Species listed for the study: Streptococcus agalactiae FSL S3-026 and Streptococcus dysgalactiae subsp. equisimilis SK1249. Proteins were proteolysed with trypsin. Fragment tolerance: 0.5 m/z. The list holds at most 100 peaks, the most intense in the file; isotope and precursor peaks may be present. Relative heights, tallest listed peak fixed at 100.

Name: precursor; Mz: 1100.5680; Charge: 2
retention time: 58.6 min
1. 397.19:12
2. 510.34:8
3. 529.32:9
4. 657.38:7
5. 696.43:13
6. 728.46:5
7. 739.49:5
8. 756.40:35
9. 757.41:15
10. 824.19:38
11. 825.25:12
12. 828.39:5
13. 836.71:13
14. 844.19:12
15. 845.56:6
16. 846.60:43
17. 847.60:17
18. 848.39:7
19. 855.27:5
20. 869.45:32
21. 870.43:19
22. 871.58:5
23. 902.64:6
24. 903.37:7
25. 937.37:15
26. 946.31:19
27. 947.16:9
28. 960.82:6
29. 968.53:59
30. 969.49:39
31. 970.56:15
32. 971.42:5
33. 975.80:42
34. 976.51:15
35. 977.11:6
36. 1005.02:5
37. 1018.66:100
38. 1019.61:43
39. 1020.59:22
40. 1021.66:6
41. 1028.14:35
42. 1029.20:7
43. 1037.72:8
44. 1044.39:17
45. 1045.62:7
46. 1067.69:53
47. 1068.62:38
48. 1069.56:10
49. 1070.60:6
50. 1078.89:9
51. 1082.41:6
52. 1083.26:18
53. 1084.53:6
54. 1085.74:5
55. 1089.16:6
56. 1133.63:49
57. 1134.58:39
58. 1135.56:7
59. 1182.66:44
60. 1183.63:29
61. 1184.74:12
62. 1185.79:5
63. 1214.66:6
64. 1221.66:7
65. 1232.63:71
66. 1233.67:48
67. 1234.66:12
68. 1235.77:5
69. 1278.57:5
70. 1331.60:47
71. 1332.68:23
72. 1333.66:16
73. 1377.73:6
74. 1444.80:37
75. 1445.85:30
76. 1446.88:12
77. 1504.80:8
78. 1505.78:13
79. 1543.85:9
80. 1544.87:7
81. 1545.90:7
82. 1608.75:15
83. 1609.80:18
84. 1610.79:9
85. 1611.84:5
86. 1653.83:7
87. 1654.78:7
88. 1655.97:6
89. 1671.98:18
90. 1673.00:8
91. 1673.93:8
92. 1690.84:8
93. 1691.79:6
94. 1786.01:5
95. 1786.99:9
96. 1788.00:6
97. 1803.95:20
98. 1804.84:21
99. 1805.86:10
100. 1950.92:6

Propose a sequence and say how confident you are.
  IHYDQVLVVDGHQWISYK	99%

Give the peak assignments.
397.19 = y3, 510.34 = y4, 696.43 = y5, 1018.66 = y8, 1133.63 = y9, 1232.63 = y10, 1331.60 = y11, 1444.80 = y12, 1543.85 = y13, 1671.98 = y14, 836.71 = y14(2+), 1786.99 = y15, 975.80 = y16(2+), 1044.39 = y17(2+), 529.32 = b4, 657.38 = b5, 756.40 = b6, 869.45 = b7, 968.53 = b8, 1067.69 = b9, 1182.66 = b10, 1504.80 = b13, 1690.84 = b14, 1803.95 = b15, 1214.66 = y10-H2O, 1653.83 = y14-H2O, 739.49 = b6-NH3, 1221.66 = b11-H2O, 1786.01 = b15-H2O, 728.46 = a6, 757.41 = b6 13C, 870.43 = b7 13C, 969.49 = b8 13C, 1019.61 = y8 13C, 1068.62 = b9 13C, 1134.58 = y9 13C, 1183.63 = b10 13C, 1233.67 = y10 13C, 1332.68 = y11 13C, 1445.85 = y12 13C, 1544.87 = y13 13C, 1654.78 = y14-H2O 13C, 1673.00 = y14 13C, 1691.79 = b14 13C, 1788.00 = y15 13C, 1804.84 = b15 13C

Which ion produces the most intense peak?
The ion y8 accounts for m/z 1018.66: the last 8 residues (GHQWISYK), charge 1+.